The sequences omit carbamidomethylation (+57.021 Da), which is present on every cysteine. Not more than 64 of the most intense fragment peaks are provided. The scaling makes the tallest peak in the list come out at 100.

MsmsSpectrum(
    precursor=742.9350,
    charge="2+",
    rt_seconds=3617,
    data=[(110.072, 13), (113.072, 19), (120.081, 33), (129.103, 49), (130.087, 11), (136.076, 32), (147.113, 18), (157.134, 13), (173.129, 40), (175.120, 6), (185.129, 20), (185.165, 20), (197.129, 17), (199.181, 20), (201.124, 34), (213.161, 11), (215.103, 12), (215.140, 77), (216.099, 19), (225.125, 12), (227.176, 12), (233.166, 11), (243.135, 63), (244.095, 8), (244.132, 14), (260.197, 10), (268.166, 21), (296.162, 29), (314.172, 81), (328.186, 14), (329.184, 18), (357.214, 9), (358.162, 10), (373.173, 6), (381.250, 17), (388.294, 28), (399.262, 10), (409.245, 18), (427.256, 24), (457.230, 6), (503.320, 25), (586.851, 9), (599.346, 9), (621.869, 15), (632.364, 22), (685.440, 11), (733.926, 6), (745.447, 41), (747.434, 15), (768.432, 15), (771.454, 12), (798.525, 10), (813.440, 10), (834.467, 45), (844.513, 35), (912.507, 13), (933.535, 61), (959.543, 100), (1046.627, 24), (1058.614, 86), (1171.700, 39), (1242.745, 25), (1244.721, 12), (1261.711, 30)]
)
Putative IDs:
1. ELALVDVIEDKLK, 0.50
2. ELALVDVLEDKLK, 0.50
These differ only by I and L, which have the same mass.
Observed mass: 1483.855 Da
Assigned peaks for the leading candidate: 959.543 (y8); 1058.614 (y9); 314.172 (b3); 215.140 (a2); 243.135 (b2); 129.103 (y1-H2O); 745.447 (y6); 1171.700 (y10); 844.513 (y7); 296.162 (b3-H2O); 388.294 (y3); 1242.745 (y11); 503.320 (y4); 427.256 (b4); 632.364 (y5); 185.129 (int LA); 185.165 (int LV-CO); 147.113 (y1); 409.245 (b4-H2O); 621.869 (y11++); 328.186 (int LVD); 244.132 (int DK); 157.134 (int LA-CO); 215.103 (int VD); 225.125 (b2-H2O); 130.087 (y1-NH3); 213.161 (int LV); 358.162 (int IED); 260.197 (y2); 399.262 (a4); 357.214 (int DKL); 373.173 (int EDK); 457.230 (int DVIE); 733.926 (prec-H2O++)

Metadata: Sample from Homo sapiens. Spectra were acquired by HCD fragmentation.